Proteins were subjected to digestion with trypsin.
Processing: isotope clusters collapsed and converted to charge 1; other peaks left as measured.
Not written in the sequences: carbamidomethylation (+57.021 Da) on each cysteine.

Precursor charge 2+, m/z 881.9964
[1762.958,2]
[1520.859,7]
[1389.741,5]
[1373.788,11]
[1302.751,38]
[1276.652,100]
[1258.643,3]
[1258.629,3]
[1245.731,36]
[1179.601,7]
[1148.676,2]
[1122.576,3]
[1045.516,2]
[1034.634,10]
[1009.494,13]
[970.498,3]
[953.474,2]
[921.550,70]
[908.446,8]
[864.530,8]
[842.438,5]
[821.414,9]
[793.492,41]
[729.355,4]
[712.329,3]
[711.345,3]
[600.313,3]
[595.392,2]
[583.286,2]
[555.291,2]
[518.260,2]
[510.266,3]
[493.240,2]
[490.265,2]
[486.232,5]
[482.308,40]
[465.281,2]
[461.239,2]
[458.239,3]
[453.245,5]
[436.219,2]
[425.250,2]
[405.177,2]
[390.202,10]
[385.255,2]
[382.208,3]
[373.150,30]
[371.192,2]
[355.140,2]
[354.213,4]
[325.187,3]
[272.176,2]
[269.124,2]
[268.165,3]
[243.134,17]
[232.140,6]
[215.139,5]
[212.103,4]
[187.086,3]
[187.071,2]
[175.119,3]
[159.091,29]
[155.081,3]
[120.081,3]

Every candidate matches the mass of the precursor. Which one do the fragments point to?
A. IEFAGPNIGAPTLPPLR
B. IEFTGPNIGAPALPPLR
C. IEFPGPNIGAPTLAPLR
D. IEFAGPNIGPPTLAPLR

A. Per candidate, the matched b and y ions number 20 for A, 8 for B, 6 for C and 16 for D.

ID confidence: near certain, 99%
Peak annotations: 175.12 is y1, 385.26 is y3, 482.31 is y4, 595.39 is y5, 793.49 is y7, 864.53 is y8, 921.55 is y9, 1034.63 is y10, 1148.68 is y11, 1245.73 is y12, 1302.75 is y13, 1373.79 is y14, 1520.86 is y15, 243.13 is b2, 390.20 is b3, 461.24 is b4, 518.26 is b5, 729.36 is b7, 842.44 is b8, 970.50 is b10, 465.28 is y4-NH3, 711.35 is b7-H2O, 712.33 is b7-NH3, 953.47 is b10-NH3, 215.14 is a2, 490.27 is a5, 155.08 is internal GP, 212.10 is internal PN, 269.12 is internal GPN, 325.19 is internal PNI, 382.21 is internal GPNI, 405.18 is internal EFAG, 453.25 is internal PNIGA, 120.08 is F immonium